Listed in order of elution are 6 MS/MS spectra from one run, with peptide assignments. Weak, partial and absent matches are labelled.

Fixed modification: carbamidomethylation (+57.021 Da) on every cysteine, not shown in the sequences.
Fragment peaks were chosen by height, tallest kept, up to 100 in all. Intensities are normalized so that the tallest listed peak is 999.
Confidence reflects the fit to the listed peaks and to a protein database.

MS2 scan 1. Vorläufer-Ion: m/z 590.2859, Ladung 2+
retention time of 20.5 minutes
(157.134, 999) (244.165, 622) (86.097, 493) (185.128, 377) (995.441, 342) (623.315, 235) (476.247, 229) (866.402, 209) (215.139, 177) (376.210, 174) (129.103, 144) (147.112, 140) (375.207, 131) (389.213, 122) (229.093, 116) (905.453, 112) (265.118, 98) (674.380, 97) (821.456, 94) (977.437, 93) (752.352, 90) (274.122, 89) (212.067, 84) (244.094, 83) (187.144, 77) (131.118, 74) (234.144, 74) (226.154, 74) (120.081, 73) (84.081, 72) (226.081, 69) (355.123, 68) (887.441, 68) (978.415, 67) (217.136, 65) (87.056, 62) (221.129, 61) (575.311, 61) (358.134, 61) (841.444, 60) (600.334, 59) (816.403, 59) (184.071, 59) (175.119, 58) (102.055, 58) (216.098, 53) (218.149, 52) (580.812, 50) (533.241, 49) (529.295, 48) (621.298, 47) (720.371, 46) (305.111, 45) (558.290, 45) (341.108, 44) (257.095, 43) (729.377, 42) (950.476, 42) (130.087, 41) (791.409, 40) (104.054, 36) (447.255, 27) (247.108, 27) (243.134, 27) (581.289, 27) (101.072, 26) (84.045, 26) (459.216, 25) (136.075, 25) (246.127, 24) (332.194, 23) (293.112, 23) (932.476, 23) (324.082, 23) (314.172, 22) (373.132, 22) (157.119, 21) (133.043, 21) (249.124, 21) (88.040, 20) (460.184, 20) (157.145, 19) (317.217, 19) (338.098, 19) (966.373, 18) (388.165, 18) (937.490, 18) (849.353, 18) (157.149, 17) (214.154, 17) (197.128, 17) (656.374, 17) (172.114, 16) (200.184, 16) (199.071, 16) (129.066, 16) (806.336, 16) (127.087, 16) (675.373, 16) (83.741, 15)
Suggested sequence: ICNAVM(ox)VAER as its M+1 isotope, probability 65%
Measured neutral mass: 1178.557 Da (M+1 peak)
Peak assignments: 86.097: imm(L/I), 905.453: y8, 274.122: b2, 887.441: y8-H2O, 87.056: imm(N), 175.119: y1, 102.055: imm(E), 533.241: y9++, 621.298: y5, 720.371: y6, 791.409: y7, 104.054: imm(M), 84.045: imm(E-H2O), 246.127: a2, 133.043: imm(C(cam)), 388.165: b3, 656.374: y6-CH4SO

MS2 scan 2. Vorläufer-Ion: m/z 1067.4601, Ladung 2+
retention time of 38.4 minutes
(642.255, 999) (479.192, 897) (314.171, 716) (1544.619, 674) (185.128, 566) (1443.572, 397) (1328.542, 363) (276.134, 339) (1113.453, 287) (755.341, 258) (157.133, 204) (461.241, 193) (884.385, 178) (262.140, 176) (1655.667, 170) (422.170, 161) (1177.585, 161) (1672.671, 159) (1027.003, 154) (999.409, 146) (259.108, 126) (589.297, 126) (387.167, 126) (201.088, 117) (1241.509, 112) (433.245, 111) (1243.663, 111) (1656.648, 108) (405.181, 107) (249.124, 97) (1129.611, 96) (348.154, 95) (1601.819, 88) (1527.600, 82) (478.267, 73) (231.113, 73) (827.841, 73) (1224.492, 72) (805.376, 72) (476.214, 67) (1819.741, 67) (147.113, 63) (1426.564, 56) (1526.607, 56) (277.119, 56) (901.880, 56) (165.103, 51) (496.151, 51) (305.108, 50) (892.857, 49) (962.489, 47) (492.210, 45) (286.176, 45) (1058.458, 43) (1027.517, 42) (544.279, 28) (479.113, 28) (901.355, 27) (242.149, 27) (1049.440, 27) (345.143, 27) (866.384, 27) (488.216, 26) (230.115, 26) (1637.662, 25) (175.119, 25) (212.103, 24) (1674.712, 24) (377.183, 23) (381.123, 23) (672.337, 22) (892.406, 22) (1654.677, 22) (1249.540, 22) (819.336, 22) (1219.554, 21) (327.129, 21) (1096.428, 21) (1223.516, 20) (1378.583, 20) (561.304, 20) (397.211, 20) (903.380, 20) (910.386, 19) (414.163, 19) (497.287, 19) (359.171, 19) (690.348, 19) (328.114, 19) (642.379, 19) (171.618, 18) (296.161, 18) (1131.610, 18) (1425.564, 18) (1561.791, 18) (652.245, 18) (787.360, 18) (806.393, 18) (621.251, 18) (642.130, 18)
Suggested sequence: LAEFQTDSQNDEIYGCDK as its M+1 isotope, probability 99%
Monoisotopic mass: 2131.9004 Da | Explained intensity: 82% | Organism: Psylliodes chrysocephalus | Measured neutral mass: 2132.906 Da (M+1 peak) | Residues the ladder does not order: L1-A2
Peak assignments: 642.255: y5, 479.192: y4, 314.171: b3, 1544.619: y13, 185.128: b2, 1443.572: y12, 1328.542: y11, 276.134: internal FQ, 1113.453: y9, 755.341: y6, 157.133: a2, 461.241: b4, 884.385: y7, 262.140: y2, 1655.667: y14-NH3, 422.170: y3, 1672.671: y14, 999.409: y8, 259.108: internal EF-H2O, 589.297: b5, 201.088: internal AE, 1241.509: y10, 433.245: a4, 249.124: internal EF-CO, 348.154: internal AEF, 1527.600: y13-NH3, 827.841: y14-H2O++, 1224.492: y10-NH3, 805.376: b7, 476.214: internal AEFQ, 1819.741: y15, 147.113: y1, 1426.564: y12-H2O 13C, 1526.607: y13-H2O, 277.119: internal EF, 496.151: internal YGCD, 492.210: internal FQTD, 286.176: a3, 345.143: internal QTD, 230.115: internal QT, 212.103: internal QT-H2O, 377.183: internal FQT, 381.123: internal YGC, 672.337: b6-H2O, 892.406: b8, 1654.677: y14-H2O, 1249.540: b11, 327.129: internal QTD-H2O, 1096.428: y9-NH3, 1378.583: b12, 561.304: a5, 910.386: y15++, 359.171: internal FQT-H2O, 690.348: b6, 296.161: b3-H2O, 1425.564: y12-H2O, 787.360: b7-H2O

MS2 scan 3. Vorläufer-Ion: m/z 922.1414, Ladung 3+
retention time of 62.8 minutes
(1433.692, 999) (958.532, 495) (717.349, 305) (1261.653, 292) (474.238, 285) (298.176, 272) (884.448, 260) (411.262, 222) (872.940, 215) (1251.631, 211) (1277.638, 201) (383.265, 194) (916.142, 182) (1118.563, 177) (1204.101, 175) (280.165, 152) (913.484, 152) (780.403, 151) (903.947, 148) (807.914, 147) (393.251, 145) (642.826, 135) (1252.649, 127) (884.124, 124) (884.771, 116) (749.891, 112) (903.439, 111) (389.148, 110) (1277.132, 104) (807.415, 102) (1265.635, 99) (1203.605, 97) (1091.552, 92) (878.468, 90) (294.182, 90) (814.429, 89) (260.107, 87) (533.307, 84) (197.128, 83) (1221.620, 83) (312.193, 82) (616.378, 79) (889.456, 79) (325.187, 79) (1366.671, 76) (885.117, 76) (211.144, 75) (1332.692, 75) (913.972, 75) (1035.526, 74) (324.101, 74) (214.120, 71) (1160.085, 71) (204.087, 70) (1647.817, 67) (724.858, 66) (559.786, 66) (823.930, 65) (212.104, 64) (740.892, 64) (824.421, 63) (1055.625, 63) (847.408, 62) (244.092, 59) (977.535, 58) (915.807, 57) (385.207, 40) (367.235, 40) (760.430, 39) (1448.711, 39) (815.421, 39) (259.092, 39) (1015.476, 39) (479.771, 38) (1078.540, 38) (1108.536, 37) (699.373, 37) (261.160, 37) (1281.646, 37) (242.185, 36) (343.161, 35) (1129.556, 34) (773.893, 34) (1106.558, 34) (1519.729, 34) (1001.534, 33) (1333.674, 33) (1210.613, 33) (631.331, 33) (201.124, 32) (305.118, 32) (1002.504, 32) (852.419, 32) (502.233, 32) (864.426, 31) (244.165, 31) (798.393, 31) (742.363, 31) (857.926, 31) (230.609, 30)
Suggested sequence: LPFSHNDRLGFLTFCPTNLGTTVR as its M+1 isotope, probability 90%
Monoisotopic mass: 2762.3963 Da | Explained intensity: 28% | Organism: Psylliodes chrysocephalus | Measured neutral mass: 2763.402 Da (M+1 peak) | Residues the ladder does not order: L1-P2, N6-F11, P16-T17, N18-L19, G20-R24
Peak assignments: 958.532: y9, 1277.638: y22++ 13C, 916.142: precursor-NH3+++, 1118.563: y10, 1204.101: y21++ 13C, 903.947: b15++ 13C, 642.826: b11++, 749.891: b13++, 903.439: b15++, 1277.132: y22++, 1265.635: y11, 1203.605: y21++, 1091.552: y19++, 814.429: b14-H2O++, 533.307: y5, 1366.671: y12, 211.144: b2, 1160.085: y20++, 559.786: y10++, 740.892: b13-H2O++, 915.807: precursor-H2O+++, 760.430: y7, 479.771: y9++, 699.373: b12++, 1002.504: b17++

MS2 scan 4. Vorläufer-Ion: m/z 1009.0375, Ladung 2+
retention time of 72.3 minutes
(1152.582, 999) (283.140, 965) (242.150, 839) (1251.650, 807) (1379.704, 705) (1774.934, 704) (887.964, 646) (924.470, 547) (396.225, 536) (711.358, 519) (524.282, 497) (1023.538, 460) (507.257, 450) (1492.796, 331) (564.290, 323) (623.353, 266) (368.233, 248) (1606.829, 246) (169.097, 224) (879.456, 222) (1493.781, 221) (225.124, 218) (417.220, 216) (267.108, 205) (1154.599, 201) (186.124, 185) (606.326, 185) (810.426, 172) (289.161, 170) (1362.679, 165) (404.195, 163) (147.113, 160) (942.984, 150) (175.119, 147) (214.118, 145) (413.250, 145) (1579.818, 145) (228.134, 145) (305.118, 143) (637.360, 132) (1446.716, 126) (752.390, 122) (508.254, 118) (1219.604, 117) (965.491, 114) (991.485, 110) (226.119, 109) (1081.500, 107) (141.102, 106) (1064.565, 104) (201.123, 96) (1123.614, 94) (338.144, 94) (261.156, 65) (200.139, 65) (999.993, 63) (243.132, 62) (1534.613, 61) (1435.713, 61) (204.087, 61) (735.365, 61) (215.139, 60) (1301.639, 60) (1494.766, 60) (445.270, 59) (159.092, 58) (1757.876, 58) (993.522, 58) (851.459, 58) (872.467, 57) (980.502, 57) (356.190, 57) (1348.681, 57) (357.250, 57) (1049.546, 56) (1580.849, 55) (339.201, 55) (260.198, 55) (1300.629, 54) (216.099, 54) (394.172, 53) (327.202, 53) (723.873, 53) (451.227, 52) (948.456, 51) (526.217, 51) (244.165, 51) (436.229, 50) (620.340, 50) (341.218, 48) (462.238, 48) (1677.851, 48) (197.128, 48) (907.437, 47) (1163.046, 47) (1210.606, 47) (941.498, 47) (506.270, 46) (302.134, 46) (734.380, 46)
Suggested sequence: IQPANLQVEVNVFFQNR as its M+1 isotope, probability 99%
Monoisotopic mass: 2015.0589 Da | Explained intensity: 72% | Organism: Psylliodes chrysocephalus | Measured neutral mass: 2016.060 Da (M+1 peak) | Residues the ladder does not order: I1-Q2
Peak assignments: 1152.582: y9, 283.140: internal PAN, 242.150: b2, 1251.650: y10, 1379.704: y11, 1774.934: y15, 887.964: y15++, 924.470: y7, 396.225: internal PANL, 711.358: y5, 524.282: b5, 1023.538: y8, 507.257: b5-NH3, 1492.796: y12, 564.290: y4, 623.353: internal PANLQV, 1606.829: y13, 169.097: internal PA, 879.456: y15-NH3++, 225.124: b2-NH3, 417.220: y3, 186.124: internal VN-CO, 810.426: y6, 289.161: y2, 1362.679: y11-NH3, 942.984: y16-H2O++, 175.119: y1, 214.118: internal VN, 228.134: internal NL, 637.360: b6, 508.254: internal NVFF, 226.119: internal QP, 141.102: internal PA-CO, 200.139: internal NL-CO, 1757.876: y15-NH3, 356.190: internal NLQ, 339.201: b3, 620.340: b6-NH3, 341.218: internal LQV, 1677.851: y14, 907.437: y7-NH3, 506.270: b5-H2O

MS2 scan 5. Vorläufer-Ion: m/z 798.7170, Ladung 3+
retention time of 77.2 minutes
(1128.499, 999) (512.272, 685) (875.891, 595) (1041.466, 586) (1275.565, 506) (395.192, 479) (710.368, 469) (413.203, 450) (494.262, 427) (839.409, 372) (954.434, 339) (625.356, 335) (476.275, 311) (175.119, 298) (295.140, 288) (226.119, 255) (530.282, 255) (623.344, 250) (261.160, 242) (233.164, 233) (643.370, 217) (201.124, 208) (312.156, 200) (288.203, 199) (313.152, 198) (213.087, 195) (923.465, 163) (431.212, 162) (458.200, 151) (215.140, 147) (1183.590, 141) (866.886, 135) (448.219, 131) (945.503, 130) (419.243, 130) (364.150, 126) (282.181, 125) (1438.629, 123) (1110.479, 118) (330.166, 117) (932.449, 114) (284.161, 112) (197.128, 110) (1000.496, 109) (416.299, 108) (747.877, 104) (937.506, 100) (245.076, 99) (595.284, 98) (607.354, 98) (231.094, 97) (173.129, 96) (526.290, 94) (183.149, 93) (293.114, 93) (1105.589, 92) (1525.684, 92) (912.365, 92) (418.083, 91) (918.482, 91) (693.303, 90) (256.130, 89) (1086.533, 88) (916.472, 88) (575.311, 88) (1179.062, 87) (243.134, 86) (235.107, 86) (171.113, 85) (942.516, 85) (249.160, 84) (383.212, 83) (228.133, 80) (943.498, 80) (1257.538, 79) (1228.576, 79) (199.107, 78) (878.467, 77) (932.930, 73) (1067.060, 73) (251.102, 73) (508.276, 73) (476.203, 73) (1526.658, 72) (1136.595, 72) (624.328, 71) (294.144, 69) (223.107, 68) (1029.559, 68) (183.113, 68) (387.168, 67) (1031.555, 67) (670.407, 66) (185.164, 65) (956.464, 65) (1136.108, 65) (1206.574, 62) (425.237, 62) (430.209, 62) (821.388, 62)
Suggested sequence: ETVTVIPGASYFSSDESFGMIR as its M+1 isotope, probability 99%
Monoisotopic mass: 2392.1257 Da | Explained intensity: 54% | Organism: Psylliodes chrysocephalus | Measured neutral mass: 2393.129 Da (M+1 peak) | Residues the ladder does not order: E1-T2, P7-S10, S17-G19
Peak assignments: 1128.499: y10, 512.272: b5-H2O, 875.891: y16++, 1041.466: y9, 1275.565: y11, 710.368: y6, 413.203: b4-H2O, 839.409: y7, 954.434: y8, 625.356: b6-H2O, 175.119: y1, 226.119: internal PGA, 530.282: b5, 643.370: b6, 201.124: internal TV, 312.156: b3-H2O, 288.203: y2, 313.152: internal PGAS, 213.087: b2-H2O, 431.212: b4, 866.886: y16-H2O++, 419.243: y3, 364.150: internal ESF, 1438.629: y12, 1110.479: y10-H2O, 330.166: b3, 937.506: b10-H2O, 245.076: internal DE, 231.094: b2, 173.129: internal TV-CO, 235.107: internal FS, 251.102: internal SY, 223.107: internal SY-CO, 183.113: internal TV-H2O

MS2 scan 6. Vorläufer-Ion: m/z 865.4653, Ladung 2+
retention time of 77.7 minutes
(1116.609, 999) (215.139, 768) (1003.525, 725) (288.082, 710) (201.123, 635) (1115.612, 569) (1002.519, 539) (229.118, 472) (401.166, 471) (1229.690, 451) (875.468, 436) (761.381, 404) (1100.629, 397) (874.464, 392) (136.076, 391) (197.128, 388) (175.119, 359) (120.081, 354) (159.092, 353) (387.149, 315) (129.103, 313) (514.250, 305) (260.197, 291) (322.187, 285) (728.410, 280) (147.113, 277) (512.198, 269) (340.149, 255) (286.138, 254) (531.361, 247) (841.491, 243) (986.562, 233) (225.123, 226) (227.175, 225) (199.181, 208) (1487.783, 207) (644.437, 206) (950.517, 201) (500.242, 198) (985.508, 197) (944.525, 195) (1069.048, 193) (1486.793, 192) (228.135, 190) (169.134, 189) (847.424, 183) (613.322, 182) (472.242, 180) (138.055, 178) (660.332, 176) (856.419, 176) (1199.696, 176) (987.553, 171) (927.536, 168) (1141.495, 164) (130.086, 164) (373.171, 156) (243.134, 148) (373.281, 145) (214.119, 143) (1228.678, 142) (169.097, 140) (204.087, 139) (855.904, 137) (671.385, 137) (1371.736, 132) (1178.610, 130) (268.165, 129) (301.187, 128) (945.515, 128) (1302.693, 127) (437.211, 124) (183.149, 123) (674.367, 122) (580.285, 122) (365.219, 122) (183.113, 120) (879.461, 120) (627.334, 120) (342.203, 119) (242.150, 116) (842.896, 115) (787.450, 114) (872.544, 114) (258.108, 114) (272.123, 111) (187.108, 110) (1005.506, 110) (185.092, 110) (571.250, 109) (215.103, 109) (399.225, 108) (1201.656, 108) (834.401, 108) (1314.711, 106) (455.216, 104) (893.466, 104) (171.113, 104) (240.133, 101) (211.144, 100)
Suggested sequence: VDGDLLLQLTEENLR as its M+2 isotope, probability 99%
Monoisotopic mass: 1726.9101 Da | Explained intensity: 30% | Organism: Psylliodes chrysocephalus | Measured neutral mass: 1728.916 Da (M+2 peak) | Residues the ladder does not order: V1-D2, E11-L14
Peak assignments: 1116.609: y9 13C, 1003.525: y8 13C, 1115.612: y9, 1002.519: y8, 1229.690: y10 13C, 875.468: y7 13C, 761.381: y6, 874.464: y7, 175.119: y1, 387.149: b4, 950.517: b9-NH3, 500.242: b5, 985.508: y8-NH3, 613.322: b6, 472.242: a5, 660.332: y5, 1228.678: y10, 671.385: y11++, 272.123: b3, 187.108: a2, 215.103: b2

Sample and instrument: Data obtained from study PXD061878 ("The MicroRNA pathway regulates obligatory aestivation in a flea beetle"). The sample originates from Psylliodes chrysocephalus. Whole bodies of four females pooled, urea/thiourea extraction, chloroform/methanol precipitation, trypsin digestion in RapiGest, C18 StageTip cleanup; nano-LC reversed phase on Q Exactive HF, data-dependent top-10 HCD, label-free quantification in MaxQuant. Protease for the digest: trypsin. The method of fragmentation was HCD.